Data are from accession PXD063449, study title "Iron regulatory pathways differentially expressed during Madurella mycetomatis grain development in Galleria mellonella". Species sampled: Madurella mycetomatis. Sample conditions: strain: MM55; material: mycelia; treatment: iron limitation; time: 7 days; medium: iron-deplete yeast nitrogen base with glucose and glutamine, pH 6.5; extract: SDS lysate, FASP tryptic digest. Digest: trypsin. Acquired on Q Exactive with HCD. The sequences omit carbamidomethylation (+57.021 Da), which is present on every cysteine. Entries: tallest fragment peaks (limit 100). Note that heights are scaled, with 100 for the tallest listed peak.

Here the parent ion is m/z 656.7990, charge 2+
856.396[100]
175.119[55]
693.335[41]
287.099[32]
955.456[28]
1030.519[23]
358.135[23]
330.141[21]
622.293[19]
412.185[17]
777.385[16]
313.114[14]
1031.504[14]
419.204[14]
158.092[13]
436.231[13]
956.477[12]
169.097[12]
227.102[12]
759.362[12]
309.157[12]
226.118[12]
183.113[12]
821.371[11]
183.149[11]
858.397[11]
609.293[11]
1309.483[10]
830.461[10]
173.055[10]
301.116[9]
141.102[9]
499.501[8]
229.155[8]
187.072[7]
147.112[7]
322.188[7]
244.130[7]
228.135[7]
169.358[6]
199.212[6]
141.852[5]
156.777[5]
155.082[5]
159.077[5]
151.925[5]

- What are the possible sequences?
  GDNAVYAGENFR
Confidence: confident
Also possible: nothing close

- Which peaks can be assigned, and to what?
  856.396: y7
175.119: y1
693.335: y6
287.099: b3
955.456: y8
358.135: b4
330.141: a4
622.293: y5
419.204: y3-NH3
158.092: y1-NH3
436.231: y3
173.055: b2
301.116: internal DNA
187.072: internal GE
322.188: y2
159.077: internal GE-CO

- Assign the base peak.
  The peak at m/z 856.396 comes from y7, that is, the last 7 residues (YAGENFR), charge 1+.

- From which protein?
  Enolase (MMYC01_204193, A0A175W3F4), residues 422 to 433.

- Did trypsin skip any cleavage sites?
  None.